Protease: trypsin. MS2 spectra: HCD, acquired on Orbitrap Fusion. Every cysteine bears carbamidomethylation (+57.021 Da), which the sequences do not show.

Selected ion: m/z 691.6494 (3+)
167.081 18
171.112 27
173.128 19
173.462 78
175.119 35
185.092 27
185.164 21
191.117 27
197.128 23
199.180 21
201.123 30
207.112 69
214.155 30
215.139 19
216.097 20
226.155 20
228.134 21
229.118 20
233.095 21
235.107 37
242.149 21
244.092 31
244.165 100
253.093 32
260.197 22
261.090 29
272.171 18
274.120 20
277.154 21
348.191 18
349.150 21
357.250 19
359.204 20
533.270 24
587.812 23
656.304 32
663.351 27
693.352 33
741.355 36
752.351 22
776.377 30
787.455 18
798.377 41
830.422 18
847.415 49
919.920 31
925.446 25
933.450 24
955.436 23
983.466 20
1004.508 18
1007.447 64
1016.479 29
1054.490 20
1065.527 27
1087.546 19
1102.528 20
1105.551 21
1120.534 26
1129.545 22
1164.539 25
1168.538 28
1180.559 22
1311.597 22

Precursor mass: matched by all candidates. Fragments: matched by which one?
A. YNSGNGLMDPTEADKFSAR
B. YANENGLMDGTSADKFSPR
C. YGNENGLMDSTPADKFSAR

Choice B, YANENGLMDGTSADKFSPR.

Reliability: 0.99
Annotation: y1 = 175.119; a2 = 207.112; b2 = 235.107; y2 = 272.171; b3 = 349.150; y3 = 359.204; y10²⁺ = 533.270; y12²⁺ = 656.304; y14²⁺ = 741.355; y15²⁺ = 798.377; y17²⁺ = 919.920; y18²⁺ = 955.436; y10 = 1065.527; y11 = 1180.559; y12 = 1311.597